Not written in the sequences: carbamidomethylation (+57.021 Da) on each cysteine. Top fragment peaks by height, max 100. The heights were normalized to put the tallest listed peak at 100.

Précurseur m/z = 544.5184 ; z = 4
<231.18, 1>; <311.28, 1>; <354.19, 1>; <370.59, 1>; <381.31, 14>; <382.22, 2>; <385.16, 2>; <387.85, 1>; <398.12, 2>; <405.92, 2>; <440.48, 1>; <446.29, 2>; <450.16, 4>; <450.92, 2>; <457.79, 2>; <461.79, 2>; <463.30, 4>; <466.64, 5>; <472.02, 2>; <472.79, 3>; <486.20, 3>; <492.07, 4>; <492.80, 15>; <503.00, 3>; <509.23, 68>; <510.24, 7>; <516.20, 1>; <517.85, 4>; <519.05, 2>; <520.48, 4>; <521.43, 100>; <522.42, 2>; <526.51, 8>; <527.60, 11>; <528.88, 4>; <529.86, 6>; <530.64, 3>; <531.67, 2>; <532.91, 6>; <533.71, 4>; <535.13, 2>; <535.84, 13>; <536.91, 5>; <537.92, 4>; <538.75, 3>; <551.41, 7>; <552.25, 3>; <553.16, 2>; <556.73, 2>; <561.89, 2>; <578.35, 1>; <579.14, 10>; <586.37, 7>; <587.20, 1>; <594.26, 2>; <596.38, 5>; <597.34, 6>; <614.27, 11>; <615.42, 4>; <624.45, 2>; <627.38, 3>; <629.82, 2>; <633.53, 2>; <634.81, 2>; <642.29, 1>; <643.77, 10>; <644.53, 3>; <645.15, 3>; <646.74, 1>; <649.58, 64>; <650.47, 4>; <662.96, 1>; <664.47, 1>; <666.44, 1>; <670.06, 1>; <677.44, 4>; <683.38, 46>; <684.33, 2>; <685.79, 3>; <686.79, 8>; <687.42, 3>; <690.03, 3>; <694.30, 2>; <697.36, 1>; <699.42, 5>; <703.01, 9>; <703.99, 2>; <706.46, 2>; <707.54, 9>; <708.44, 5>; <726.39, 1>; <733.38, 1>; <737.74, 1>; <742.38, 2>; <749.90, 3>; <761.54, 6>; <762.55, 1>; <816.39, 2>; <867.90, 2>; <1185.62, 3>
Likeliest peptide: KTPDGDFKDICHPITSSTR - 0.99
Mods: only the fixed ones
Monoisotopic mass: 2174.0426 Da
Precursor error: +0.9 ppm
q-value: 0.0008
Source protein: Putative septation protein SpoVG (spoVG, A0AAC9QTK1)
Species: Eubacterium limosum
Marked peaks: y(13)^3 = 521.43 | y(17)^3 = 649.58 | y(18)^3 = 683.38 | b(7)^2 or y(7)^2 = 381.31 | b(6) = 614.27 | y(11)^2 or y(17)-H2O^3 = 643.77 | y(5) = 551.41 | y(9)^2 = 529.86 | b(6)-NH3 = 597.34 | b(6)-H2O = 596.38 | b(6) iso1 = 615.42 | y(5) iso1 = 552.25 | b(9)^2 = 503.00

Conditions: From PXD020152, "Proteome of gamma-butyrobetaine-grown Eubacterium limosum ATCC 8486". Sampled organism(s): Eubacterium limosum. Cells lysed (RIPA, urea/thiourea), TCA precipitated, reduced, alkylated, trypsin digested; online 2D LC (high-pH C18 in 8 fractions, then low-pH C18) on Orbitrap Fusion, data-dependent MS/MS. The protease here was trypsin. MS/MS acquired on Orbitrap Fusion. Fragment masses are of low resolution, good to about 0.5 m/z.